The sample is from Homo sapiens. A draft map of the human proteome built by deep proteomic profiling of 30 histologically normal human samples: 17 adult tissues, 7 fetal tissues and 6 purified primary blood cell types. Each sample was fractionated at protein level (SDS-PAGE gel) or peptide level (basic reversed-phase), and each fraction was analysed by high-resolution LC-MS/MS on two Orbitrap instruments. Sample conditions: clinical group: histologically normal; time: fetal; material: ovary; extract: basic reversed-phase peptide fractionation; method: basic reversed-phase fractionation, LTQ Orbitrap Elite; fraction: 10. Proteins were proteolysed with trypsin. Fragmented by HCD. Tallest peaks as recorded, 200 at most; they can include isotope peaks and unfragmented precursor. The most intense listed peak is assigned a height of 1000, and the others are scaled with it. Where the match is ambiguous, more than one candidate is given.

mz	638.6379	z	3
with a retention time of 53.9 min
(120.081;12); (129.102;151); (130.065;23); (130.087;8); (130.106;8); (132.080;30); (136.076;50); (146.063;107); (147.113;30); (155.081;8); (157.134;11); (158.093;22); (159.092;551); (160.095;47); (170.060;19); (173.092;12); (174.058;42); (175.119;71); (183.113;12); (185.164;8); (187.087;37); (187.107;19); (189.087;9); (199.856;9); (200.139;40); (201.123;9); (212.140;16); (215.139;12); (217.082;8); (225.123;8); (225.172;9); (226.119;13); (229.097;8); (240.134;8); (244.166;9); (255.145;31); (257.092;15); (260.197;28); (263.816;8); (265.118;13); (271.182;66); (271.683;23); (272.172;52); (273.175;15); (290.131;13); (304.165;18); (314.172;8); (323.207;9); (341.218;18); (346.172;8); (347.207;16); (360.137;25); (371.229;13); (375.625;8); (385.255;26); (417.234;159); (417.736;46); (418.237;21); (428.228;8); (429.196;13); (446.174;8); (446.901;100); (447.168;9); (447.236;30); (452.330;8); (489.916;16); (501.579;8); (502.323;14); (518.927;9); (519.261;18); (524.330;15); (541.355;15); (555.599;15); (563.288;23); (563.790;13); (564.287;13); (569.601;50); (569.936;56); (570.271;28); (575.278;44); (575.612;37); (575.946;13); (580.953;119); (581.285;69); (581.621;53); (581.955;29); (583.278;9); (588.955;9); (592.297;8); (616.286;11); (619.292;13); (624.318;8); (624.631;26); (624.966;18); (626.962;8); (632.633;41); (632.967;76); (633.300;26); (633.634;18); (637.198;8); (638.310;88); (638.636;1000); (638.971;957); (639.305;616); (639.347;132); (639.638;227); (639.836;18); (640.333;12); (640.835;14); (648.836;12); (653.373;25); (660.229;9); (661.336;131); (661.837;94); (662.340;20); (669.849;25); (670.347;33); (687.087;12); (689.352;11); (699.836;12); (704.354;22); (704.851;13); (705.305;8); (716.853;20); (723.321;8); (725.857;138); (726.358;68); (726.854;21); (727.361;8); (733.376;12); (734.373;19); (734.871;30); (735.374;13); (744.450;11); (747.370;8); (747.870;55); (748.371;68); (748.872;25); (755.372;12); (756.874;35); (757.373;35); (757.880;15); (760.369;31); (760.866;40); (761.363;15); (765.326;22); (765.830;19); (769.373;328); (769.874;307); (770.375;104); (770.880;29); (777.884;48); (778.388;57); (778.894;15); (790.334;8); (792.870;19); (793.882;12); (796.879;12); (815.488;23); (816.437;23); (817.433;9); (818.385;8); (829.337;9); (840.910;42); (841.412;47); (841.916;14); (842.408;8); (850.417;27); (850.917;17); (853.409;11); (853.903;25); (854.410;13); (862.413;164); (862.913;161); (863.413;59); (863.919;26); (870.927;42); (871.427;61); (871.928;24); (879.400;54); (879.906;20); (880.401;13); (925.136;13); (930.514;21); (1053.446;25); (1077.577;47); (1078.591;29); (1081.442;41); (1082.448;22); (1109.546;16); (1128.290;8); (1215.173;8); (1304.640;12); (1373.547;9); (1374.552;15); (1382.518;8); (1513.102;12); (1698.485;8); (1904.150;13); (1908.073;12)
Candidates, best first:
1) [Acetyl]-MWSEGRYEYERIPR, 0.99
Molecular formula: C85H124N24O25S | Error: +1.5 ppm | Bonds covered: 10 of 13 | From protein: Periphilin-1 (PPHLN1, Q8NEY8) | Position in protein: 1-14 | Observed mass: 1912.892 Da | Residues the ladder does not order: G5-R6, Y7-E8, Y9-E10
Fragment assignments:
136.076,imm. Y
146.063,a1
158.093,y1-NH3
159.092,imm. W
160.095,imm. W iso1
174.058,b1
175.119,y1
189.087,internal SE-CO
217.082,internal SE
255.145,y2-NH3
271.182,y4++
271.683,y4++ iso1
272.172,y2
273.175,y2 iso1
360.137,b2
385.255,y3
417.234,y6++
417.736,y6++ iso1
418.237,y6++ iso2
447.168,b3
489.916,y11+++
518.927,y12+++
524.330,y4-NH3
541.355,y4
563.288,y8++
563.790,y8++ iso1
564.287,y8++ iso2
580.953,y13+++
581.285,y13+++ iso1
581.621,y13+++ iso2
581.955,y13+++ iso3
632.633,precursor-H2O+++
632.967,precursor-NH3+++
633.300,precursor-NH3+++ iso1
633.634,precursor-NH3+++ iso2
638.636,precursor+++
638.971,precursor+++ iso1
639.305,precursor+++ iso2
639.638,precursor+++ iso3
653.373,y5-NH3
661.336,y10-NH3++
661.837,y10-NH3++ iso1
662.340,y10-NH3++ iso2
669.849,y10++
670.347,y10++ iso1
725.857,y11-NH3++
726.358,y11-NH3++ iso1
726.854,y11-NH3++ iso2
727.361,y11-NH3++ iso3
734.373,y11++
734.871,y11++ iso1
735.374,y11++ iso2
765.326,b11++
765.830,b11++ iso1
769.373,y12-NH3++
769.874,y12-NH3++ iso1
770.375,y12-NH3++ iso2
770.880,y12-NH3++ iso3
777.884,y12++
778.388,y12++ iso1
778.894,y12++ iso2
816.437,y6-NH3
817.433,y6-NH3 iso1
862.413,y13-NH3++
862.913,y13-NH3++ iso1
863.413,y13-NH3++ iso2
863.919,y13-NH3++ iso3
870.927,y13++
871.427,y13++ iso1
871.928,y13++ iso2
1053.446,a8
1081.442,b8
1082.448,b8 iso1
1373.547,b10